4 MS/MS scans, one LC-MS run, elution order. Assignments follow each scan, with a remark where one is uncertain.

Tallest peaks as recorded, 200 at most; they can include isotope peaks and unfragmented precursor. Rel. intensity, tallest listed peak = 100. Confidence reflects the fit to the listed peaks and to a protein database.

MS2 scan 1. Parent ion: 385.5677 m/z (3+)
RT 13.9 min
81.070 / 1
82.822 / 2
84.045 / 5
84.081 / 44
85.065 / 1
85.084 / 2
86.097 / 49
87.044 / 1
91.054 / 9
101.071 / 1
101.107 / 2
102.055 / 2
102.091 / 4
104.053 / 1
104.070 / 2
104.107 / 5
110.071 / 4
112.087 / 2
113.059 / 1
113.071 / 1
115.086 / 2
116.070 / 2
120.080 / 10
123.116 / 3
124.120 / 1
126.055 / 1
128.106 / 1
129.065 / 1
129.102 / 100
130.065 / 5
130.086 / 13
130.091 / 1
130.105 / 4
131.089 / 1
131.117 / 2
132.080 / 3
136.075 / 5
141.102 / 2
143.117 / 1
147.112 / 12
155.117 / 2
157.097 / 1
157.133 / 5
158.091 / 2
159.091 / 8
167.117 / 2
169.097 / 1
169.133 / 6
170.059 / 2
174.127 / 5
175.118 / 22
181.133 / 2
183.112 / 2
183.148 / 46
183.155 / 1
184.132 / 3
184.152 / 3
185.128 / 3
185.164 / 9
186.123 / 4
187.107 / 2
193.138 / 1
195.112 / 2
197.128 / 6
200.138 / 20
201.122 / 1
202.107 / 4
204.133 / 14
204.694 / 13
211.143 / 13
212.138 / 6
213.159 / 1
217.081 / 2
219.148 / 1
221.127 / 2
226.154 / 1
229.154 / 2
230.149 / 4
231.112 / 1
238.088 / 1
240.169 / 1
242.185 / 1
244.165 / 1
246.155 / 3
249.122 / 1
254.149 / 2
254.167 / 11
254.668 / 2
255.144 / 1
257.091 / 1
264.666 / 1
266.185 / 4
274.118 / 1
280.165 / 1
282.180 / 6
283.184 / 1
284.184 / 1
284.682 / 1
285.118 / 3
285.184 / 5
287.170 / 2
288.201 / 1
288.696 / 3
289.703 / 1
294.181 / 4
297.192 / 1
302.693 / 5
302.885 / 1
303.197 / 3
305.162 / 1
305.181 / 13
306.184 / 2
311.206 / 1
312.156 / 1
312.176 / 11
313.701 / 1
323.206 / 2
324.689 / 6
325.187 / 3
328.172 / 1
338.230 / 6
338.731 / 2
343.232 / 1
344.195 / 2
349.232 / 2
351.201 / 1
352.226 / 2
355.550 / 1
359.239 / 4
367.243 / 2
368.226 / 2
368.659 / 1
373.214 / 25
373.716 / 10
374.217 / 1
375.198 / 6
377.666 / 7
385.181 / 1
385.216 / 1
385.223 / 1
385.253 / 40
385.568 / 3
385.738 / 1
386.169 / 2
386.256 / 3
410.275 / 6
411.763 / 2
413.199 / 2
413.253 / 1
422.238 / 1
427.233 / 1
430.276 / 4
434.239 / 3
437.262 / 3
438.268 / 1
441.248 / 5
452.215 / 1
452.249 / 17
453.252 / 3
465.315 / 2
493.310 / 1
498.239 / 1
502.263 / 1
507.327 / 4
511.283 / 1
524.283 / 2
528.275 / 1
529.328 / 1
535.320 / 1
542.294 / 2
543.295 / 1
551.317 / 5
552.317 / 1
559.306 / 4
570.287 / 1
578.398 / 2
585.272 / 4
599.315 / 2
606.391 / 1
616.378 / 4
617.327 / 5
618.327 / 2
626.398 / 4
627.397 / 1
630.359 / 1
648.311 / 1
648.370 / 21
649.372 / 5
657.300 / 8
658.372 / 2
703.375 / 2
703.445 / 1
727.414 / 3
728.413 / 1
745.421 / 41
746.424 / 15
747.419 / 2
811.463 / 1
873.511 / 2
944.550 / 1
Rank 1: PIAKPPVFTGK
How sure: almost certain, 99%
Other possibilities: nothing close
Formula: C56H91N13O13; Precursor mass error: -4.0 ppm; Cleavages seen: 9 of 10; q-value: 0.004; Protein match: Lipoamide acyltransferase component of branched-chain alpha-keto acid dehydrogenase complex, mitochondrial (Dbt, P53395)
Identified fragments: 129.102 y1-H2O, 86.097 imm L/I, 183.148 a2, 84.081 imm K-NH3, 745.421 y7, 373.214 y7(2+), 648.370 y6, 200.138 internal AK, 452.249 y4, 746.424 y7 isotope, 204.133 y2, 130.086 y1-NH3, 211.143 b2, 305.181 y3, 147.112 y1, 254.167 b5(2+), 120.080 imm F, 373.716 y7(2+) isotope, 282.180 b3, 324.689 y6(2+), 197.128 b4-NH3(2+), 410.275 b4, 157.133 internal IA-CO, 551.317 y5, 302.693 b6(2+), 441.248 internal PPVF, 649.372 y6 isotope, 186.123 y2-H2O, 294.181 b6-NH3(2+), 507.327 b5, 184.152 a2 isotope, 185.128 internal IA, 453.252 y4 isotope, 727.414 y7-H2O, 325.187 y6(2+) isotope, 437.262 y8(2+), 434.239 y4-H2O, 303.197 b6(2+) isotope, 385.568 p(3+), 344.195 internal PVF, 195.112 internal PP, 873.511 y8, 221.127 internal FT-CO, 187.107 y2-NH3, 101.107 imm K, 352.226 b7(2+), 254.668 b5(2+) isotope, 599.315 internal PPVFTG, 167.117 internal PP-CO, 85.084 imm K-NH3 isotope, 542.294 internal PPVFT, 306.184 y3 isotope, 323.206 internal KPP, 287.170 y3-H2O, 249.122 internal FT, 630.359 y6-H2O, 552.317 y5 isotope, 297.192 internal AKP, 728.413 y7-H2O isotope, 231.112 internal FT-H2O, 502.263 internal PVFTG, 543.295 internal PPVFT isotope, 226.154 internal KP, 703.445 b7, 131.089 y1-NH3 isotope, 944.550 y9, 374.217 y7(2+) 2nd isotope, 283.184 b3 isotope

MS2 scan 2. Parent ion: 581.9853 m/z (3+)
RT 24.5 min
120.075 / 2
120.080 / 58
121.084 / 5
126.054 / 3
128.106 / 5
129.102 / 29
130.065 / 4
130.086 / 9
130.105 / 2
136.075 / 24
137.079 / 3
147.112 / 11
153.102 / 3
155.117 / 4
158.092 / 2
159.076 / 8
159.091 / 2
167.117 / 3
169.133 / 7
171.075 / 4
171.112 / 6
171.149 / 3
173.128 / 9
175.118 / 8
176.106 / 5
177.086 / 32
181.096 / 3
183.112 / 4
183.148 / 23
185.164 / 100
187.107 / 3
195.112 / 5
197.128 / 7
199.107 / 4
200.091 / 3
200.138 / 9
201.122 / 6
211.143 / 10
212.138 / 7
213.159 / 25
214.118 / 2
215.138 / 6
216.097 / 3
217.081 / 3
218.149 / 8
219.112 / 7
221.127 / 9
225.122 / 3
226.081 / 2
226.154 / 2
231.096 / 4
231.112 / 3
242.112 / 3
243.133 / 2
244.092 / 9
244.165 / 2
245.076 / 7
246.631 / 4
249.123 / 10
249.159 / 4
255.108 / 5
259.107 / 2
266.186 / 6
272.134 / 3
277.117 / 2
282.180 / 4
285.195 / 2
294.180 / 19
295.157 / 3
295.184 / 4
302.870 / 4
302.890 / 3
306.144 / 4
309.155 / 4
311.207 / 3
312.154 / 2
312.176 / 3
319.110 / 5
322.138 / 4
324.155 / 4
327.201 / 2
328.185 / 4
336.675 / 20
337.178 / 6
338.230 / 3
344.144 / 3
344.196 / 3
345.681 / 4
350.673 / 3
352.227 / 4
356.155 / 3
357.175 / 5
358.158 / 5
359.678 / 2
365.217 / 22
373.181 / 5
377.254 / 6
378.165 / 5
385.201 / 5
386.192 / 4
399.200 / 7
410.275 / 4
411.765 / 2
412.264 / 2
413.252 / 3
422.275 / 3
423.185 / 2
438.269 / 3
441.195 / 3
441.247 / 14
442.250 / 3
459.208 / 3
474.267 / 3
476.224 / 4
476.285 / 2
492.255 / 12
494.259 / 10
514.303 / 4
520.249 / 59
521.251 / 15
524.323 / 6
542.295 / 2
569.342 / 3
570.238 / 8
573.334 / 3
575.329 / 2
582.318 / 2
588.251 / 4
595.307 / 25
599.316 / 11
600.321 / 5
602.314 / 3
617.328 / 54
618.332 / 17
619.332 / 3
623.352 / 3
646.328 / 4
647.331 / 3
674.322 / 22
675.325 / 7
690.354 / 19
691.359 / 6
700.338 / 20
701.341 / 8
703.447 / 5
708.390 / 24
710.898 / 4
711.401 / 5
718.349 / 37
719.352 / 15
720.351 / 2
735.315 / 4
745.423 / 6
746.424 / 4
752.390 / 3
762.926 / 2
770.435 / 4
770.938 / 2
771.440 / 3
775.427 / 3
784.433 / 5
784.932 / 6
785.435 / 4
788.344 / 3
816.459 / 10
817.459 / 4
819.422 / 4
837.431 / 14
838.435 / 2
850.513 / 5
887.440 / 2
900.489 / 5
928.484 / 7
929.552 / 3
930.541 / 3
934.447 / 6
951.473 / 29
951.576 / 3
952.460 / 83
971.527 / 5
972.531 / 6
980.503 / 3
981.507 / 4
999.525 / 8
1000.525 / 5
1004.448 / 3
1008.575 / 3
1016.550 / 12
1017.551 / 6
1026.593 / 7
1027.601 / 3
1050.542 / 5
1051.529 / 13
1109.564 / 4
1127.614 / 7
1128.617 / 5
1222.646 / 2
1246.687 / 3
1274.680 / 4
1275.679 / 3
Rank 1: DRTFPTPIAKPPVFTG
How sure: almost certain, 99%
Other possibilities: nothing close
Formula: C82H126N20O22; Precursor mass error: -0.9 ppm; Cleavages seen: 10 of 15; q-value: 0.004; Protein match: Lipoamide acyltransferase component of branched-chain alpha-keto acid dehydrogenase complex, mitochondrial (Dbt, P53395)
Identified fragments: 520.249 b4, 120.080 imm F, 617.328 y6, 718.349 b6, 177.086 y2, 700.338 b6-H2O, 690.354 a6, 294.180 internal PPV, 618.332 y6 isotope, 719.352 b6 isotope, 521.251 b4 isotope, 441.247 internal PPVF, 492.255 a4, 599.316 y6-H2O, 816.459 y8, 159.076 y2-H2O, 999.525 b9, 701.341 b6-H2O isotope, 399.200 b7-H2O(2+), 1127.614 b10, 1026.593 y10, 928.484 b8, 691.359 a6 isotope, 972.531 a9 isotope, 784.932 b14(2+) isotope, 745.423 y7, 711.401 b13(2+) isotope, 900.489 a8, 255.108 b2-NH3, 784.433 b14(2+), 373.181 b3, 971.527 a9, 1128.617 b10 isotope, 600.321 y6-H2O isotope, 121.084 imm F isotope, 1000.525 b9 isotope, 306.144 y3-H2O, 710.898 b13(2+), 282.180 internal PIA, 324.155 y3, 309.155 b5(2+), 817.459 y8 isotope, 410.275 internal PIAK, 981.507 b9-H2O, 785.435 b14(2+) 2nd isotope, 746.424 y7 isotope, 295.184 internal PPV isotope, 272.134 b2, 422.275 internal KPPV, 1027.601 y10 isotope, 442.250 internal PPVF isotope, 356.155 b3-NH3, 619.332 y6 2nd isotope, 1008.575 y10-H2O, 350.673 b6-H2O(2+), 775.427 b14-H2O(2+), 344.196 internal PVF, 720.351 b6 2nd isotope, 359.678 b6(2+), 542.295 internal PPVFT

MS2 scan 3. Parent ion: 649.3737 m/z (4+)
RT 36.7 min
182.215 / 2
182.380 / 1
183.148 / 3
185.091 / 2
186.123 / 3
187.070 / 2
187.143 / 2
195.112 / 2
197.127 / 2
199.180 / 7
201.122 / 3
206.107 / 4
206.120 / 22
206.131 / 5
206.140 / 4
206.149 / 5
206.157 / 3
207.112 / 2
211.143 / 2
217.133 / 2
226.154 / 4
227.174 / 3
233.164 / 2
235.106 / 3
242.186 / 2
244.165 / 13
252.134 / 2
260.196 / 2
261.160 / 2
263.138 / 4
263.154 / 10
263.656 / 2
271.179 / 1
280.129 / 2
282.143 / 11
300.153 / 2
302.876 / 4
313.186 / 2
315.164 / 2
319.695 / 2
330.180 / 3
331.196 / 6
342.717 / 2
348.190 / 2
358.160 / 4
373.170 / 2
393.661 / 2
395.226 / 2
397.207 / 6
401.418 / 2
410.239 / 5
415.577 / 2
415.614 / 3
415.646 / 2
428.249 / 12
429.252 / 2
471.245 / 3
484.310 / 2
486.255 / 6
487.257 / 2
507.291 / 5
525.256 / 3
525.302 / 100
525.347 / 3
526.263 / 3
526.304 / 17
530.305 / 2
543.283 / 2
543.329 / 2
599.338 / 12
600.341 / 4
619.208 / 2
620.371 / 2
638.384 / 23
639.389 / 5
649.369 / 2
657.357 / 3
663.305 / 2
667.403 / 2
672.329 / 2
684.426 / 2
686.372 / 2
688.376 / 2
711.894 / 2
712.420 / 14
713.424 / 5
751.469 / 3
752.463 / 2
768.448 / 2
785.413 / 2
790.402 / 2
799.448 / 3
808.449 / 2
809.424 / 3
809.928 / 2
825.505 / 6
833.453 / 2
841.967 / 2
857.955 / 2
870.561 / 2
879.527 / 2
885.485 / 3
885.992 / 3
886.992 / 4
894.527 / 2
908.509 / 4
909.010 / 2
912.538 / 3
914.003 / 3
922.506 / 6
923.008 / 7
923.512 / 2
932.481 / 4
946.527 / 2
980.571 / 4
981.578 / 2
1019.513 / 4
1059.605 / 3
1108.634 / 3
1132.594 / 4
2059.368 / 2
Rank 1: ILKEDILSFLEK[Carbamidomethyl]QTGAILPPSPK
How sure: more likely than not, 70%
Other possibilities: nothing close
Identified fragments: 525.302 y5, 638.384 y6, 526.304 y5 isotope, 712.420 b6, 244.165 y2, 428.249 y4, 599.338 b5, 282.143 internal PPS, 263.154 y5(2+), 923.008 b16(2+) isotope, 199.180 a2, 922.506 b16(2+), 486.255 internal LKED, 825.505 b7, 331.196 y3, 507.291 y5-H2O, 713.424 b6 isotope, 639.389 y6 isotope, 410.239 y4-H2O, 980.571 y10, 600.341 b5 isotope, 226.154 y2-H2O, 886.992 b15(2+), 358.160 internal EDI, 912.538 b8, 914.003 b16-NH3(2+), 1108.634 y11, 885.992 y16(2+) isotope, 227.174 b2, 235.106 internal SF, 201.122 internal LS, 330.180 internal LSF-H2O, 183.148 internal LP-CO, 885.485 y16(2+), 751.469 y7, 1059.605 b9, 799.448 b13-NH3(2+), 471.245 internal EDIL, 981.578 y10 isotope, 313.186 y3-H2O, 207.112 internal SF-CO, 768.448 y14(2+), 242.186 internal LK, 429.252 y4 isotope, 484.310 b4, 319.695 y6(2+), 684.426 a6, 711.894 y13(2+), 879.527 y9, 530.305 b9(2+), 211.143 internal LP, 233.164 internal FL-CO, 841.967 y15(2+), 894.527 b8-H2O, 923.512 b16(2+) 2nd isotope, 395.226 internal LPPS, 263.656 y5(2+) isotope, 373.170 internal KED, 348.190 internal LSF, 261.160 internal FL, 315.164 internal EK[Carbamidomethyl], 833.453 y15-NH3(2+), 487.257 internal LKED isotope, 185.091 internal PS, 195.112 internal PP, 620.371 y6-H2O, 649.369 p(4+)

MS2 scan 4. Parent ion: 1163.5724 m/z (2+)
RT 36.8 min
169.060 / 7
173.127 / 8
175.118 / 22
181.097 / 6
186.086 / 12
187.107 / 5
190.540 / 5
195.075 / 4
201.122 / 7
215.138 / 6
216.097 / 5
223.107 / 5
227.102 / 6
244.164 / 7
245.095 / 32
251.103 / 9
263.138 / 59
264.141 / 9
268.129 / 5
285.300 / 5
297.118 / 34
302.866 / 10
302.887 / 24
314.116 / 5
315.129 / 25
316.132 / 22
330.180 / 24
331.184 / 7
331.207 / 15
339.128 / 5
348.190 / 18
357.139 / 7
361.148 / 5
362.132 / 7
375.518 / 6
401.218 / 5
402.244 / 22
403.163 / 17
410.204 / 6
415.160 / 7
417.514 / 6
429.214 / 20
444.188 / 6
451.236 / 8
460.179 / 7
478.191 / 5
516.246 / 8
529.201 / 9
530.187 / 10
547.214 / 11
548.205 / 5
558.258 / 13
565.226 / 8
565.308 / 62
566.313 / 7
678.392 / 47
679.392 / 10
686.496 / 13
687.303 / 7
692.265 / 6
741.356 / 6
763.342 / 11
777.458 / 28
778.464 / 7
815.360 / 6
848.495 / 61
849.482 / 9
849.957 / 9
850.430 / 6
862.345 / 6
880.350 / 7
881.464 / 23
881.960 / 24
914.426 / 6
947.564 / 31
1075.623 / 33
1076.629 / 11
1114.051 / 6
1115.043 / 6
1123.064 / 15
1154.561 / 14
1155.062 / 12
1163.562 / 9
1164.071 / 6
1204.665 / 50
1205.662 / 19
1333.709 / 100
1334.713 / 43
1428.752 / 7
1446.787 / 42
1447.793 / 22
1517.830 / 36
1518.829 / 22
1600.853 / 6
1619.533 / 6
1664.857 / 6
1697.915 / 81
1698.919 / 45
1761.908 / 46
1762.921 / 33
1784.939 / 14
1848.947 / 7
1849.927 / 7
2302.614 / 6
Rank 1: QGQ[Deamidated]YSPM[Oxidation]AIEEQVAVIYAGVR
How sure: about even, 55%
Other possibilities: Q[Deamidated]GQYSPM[Oxidation]AIEEQVAVIYAGVR, about even, 40%
The doubt is over which residue is modified.
Protein match: ATP synthase F(1) complex subunit alpha, mitochondrial (Atp5f1a, Q03265)
Identified fragments for the first candidate: 1333.709 y12, 1697.915 y16-CH4SO, 565.308 y5, 848.495 y8, 1204.665 y11, 678.392 y6, 1761.908 y16, 1698.919 y16-CH4SO isotope, 1334.713 y12 isotope, 1446.787 y13, 1517.830 y14, 297.118 b3-H2O, 1075.623 y10, 1762.921 y16 isotope, 245.095 internal PM[Oxidation], 947.564 y9, 777.458 y7, 315.129 b3, 881.960 y16(2+) isotope, 881.464 y16(2+), 1447.793 y13 isotope, 1518.829 y14 isotope, 316.132 internal PM[Oxidation]A, 175.118 y1, 402.244 y4, 429.214 internal PM[Oxidation]AI, 1205.662 y11 isotope, 348.190 internal IYA, 403.163 internal SPM[Oxidation]A, 331.207 y3, 1154.561 p-H2O(2+), 1784.939 y17-CH4SO, 558.258 internal PM[Oxidation]AIE, 186.086 b2, 1155.062 p-H2O(2+) isotope, 1076.629 y10 isotope, 547.214 b5-H2O, 679.392 y6 isotope, 251.103 internal YS, 1163.562 p(2+), 565.226 b5, 169.060 b2-NH3, 1848.947 y17, 460.179 b4-H2O, 566.313 y5 isotope, 880.350 b8, 778.464 y7 isotope, 687.303 internal PM[Oxidation]AIEE, 862.345 b8-H2O, 1664.857 y15, 1600.853 y15-CH4SO, 1164.071 p(2+) isotope, 478.191 b4, 223.107 internal YS-CO

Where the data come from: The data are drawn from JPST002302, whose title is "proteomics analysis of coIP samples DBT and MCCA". The sample under study is from Mus musculus. Heart lysates in RIPA buffer immunoprecipitated with anti-DBT, anti-MCCA or IgG on protein G beads; tryptic peptides analysed label-free by nanoLC C18 on Q Exactive HF, positive ESI, data-dependent acquisition. Experimental condition: genotype: wild type; treatment: anti-DBT antibody pull-down. Enzyme: trypsin. Fragmentation | HCD.